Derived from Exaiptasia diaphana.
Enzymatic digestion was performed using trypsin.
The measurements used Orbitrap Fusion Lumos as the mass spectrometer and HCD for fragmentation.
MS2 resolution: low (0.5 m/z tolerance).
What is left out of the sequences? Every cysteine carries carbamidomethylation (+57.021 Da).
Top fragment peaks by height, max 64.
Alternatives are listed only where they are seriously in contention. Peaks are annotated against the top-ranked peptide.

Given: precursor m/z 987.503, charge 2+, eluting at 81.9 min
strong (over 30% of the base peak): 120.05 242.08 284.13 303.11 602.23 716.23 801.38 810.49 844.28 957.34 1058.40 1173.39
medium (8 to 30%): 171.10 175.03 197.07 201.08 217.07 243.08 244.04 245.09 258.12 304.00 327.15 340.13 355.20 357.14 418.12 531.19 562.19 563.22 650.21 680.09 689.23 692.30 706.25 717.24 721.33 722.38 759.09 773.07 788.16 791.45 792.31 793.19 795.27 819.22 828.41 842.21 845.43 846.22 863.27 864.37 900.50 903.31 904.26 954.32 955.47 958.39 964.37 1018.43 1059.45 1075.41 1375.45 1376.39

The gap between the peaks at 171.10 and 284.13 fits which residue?
Observed difference: 113.03. Matching residue: leucine or isoleucine (L/I). Residue mass: 113.08.

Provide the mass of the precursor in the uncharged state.
It is 1972.991 Da, since (m/z − 1.00728) × 2 gives that value.

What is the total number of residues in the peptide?
The peptide has 18 residues.

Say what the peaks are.
120.05 [immonium F], 171.10 [b2], 175.03 [y1], 284.13 [b3], 303.11 [y2], 327.15 [a4], 355.20 [b4], 418.12 [y3], 531.19 [y4], 602.23 [y5], 716.23 [y6], 717.24 [y6 13C], 801.38 [b8], 810.49 [y14++], 844.28 [y7], 845.43 [y7 13C], 957.34 [y8], 1058.40 [y9], 1059.45 [y9 13C], 1173.39 [y10], 1375.45 [y12], 1376.39 [y12 13C]

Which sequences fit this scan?
#1 IGIAPFSDDTLQNAIDQR (almost certain, 99%)